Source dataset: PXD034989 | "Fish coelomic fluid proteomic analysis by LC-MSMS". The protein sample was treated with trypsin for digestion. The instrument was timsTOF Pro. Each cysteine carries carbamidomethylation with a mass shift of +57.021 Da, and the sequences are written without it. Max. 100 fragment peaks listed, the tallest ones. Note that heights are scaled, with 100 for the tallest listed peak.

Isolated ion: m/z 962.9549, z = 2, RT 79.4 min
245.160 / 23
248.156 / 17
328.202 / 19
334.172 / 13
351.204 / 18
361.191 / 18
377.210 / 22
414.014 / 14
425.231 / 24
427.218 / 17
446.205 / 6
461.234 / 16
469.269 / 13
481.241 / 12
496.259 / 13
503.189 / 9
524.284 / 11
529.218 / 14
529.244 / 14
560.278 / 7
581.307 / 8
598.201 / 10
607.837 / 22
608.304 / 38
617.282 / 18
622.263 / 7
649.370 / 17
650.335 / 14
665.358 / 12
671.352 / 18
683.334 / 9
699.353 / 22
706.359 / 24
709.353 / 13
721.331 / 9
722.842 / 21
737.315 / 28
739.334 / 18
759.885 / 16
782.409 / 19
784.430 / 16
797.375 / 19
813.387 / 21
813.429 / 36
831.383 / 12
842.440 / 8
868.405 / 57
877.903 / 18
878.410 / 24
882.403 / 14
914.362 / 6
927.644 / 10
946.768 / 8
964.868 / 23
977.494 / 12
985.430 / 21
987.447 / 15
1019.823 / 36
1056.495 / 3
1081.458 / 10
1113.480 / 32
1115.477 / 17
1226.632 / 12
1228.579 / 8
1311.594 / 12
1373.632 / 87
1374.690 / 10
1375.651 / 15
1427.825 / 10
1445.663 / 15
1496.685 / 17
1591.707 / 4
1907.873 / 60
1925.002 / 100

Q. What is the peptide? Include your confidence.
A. {"GIYFAFLEDYGTHYTK": "99%"}

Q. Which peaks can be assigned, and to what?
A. 248.16 (y2) | 334.17 (b3) | 481.24 (b4) | 671.35 (a6) | 699.35 (b6) | 706.36 (y6) | 722.84 (y12 2+) | 877.90 (y14 2+) | 878.41 (y14 2+ isotope) | 1056.50 (b9) | 1113.48 (y9) | 1373.63 (y11) | 1496.69 (b13-H2O)

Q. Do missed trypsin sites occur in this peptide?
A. No.

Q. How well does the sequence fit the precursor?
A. The expected m/z is 962.9594, making the error -4.7 ppm.

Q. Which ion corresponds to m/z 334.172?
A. The signal at m/z 334.172 is annotated b3: the first 3 residues (GIY), charge 1+.

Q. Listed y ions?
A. y2, y6, y9, y11, y12 and y14.